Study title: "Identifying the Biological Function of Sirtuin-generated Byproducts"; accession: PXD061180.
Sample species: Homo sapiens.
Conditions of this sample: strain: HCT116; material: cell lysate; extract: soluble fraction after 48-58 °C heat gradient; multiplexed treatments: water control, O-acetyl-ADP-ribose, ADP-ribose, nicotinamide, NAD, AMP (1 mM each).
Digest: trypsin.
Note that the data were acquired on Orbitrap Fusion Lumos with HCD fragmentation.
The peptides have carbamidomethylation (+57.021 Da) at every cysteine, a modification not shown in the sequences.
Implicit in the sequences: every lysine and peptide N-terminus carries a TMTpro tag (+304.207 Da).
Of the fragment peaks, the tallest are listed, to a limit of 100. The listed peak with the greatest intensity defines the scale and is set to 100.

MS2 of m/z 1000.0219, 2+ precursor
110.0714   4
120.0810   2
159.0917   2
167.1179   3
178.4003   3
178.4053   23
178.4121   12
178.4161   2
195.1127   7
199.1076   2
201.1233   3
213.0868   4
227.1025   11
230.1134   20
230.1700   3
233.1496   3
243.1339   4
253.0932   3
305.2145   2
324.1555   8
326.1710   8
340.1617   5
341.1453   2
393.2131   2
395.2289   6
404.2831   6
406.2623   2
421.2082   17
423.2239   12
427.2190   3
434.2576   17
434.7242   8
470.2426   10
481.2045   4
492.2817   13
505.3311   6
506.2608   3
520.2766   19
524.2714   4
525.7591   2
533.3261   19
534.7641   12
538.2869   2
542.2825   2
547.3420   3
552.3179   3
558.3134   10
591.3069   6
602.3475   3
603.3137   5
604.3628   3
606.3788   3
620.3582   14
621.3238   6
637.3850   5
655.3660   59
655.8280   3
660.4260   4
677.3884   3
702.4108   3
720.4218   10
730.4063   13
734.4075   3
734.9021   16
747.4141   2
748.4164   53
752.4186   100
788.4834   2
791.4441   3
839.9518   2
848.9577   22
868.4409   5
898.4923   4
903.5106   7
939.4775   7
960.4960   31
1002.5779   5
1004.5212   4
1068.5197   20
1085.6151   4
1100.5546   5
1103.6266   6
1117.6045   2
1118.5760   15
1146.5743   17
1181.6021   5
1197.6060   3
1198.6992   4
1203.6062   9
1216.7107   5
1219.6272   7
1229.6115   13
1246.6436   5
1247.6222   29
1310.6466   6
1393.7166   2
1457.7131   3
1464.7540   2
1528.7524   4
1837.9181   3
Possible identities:
1. EVSQPDWTPPPEVTL (prob. 99%)
Mods: only the fixed ones
Theoretical neutral mass: 1998.0271 Da
Share of listed intensity explained: 60%
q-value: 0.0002
Protein: Protein disulfide-isomerase A4 (PDIA4, P13667)
Measured neutral mass: 1998.029 Da
Cleavage: one end was not made by the enzyme
Residues whose order the peaks leave open: P5-D6, P11-V13, T14-L15
Ion assignments: {"W immonium": 159.0917, "internal PP-28": 167.1179, "internal PP": 195.1127, "internal TP": 199.1076, "internal VT": 201.1233, "internal PD": 213.0868, "internal PE": 227.1025, "y2": 233.1496, "intact tag": 305.2145, "internal PPE": 324.1555, "internal PEV": 326.1710, "internal QPD": 341.1453, "internal TPPP": 393.2131, "a1": 406.2623, "internal PPPE": 421.2082, "internal PPEV": 423.2239, "internal PEVT": 427.2190, "b1": 434.2576, "a2": 505.3311, "internal PPPEV": 520.2766, "internal PPEVT": 524.2714, "b2": 533.3261, "y5": 558.3134, "b3-18": 602.3475, "b3": 620.3582, "internal PPPEVT": 621.3238, "y6": 655.3660, "a4": 720.4218, "b4-18": 730.4063, "y7-18": 734.4075, "b4": 748.4164, "y7": 752.4186, "b6": 960.4960, "a7": 1118.5760, "b7": 1146.5743, "a8": 1219.6272, "b8-18": 1229.6115, "b8": 1247.6222}